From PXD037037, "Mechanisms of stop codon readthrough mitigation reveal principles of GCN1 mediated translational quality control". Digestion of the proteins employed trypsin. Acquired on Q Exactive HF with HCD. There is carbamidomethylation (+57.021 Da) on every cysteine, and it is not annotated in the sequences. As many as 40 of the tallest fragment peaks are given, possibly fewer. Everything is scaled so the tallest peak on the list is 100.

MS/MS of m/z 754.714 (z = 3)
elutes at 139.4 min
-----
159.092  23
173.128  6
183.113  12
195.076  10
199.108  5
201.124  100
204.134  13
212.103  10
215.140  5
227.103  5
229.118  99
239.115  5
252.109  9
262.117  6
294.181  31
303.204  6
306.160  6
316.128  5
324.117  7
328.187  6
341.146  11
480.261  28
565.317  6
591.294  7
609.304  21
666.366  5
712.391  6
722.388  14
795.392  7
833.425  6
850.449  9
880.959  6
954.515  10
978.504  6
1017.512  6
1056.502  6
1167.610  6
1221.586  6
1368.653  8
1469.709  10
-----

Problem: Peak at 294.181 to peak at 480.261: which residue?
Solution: Delta = 186.080; match: tryptophan (W) (residue mass 186.079).

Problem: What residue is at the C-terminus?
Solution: Lysine, K.

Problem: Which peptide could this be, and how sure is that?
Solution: VEVTLNHTFNEQQIEWFK
Reliability: 0.99

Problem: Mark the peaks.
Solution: 294.181 [y2], 480.261 [y3], 609.304 [y4], 722.388 [y5], 850.449 [y6], 978.504 [y7], 1221.586 [y9], 1368.653 [y10], 1469.709 [y11], 1017.512 [y16^2], 229.118 [b2], 328.187 [b3], 591.294 [y4-H2O], 833.425 [y6-NH3], 201.124 [a2], 215.140 [internal TL], 239.115 [internal HT], 252.109 [internal NH], 262.117 [internal FN], 316.128 [internal EW], 159.092 [Imm-W]

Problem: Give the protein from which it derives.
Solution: Probable aconitate hydratase, mitochondrial (aco-2, P34455, Caenorhabditis elegans), residues 744 to 761.

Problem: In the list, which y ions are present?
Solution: y2, y3, y4, y5, y6, y7, y9, y10, y11 and y16.

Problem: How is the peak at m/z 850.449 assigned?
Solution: The ion y6 gives the peak at m/z 850.449; it corresponds to the last 6 residues (QIEWFK), charge 1+.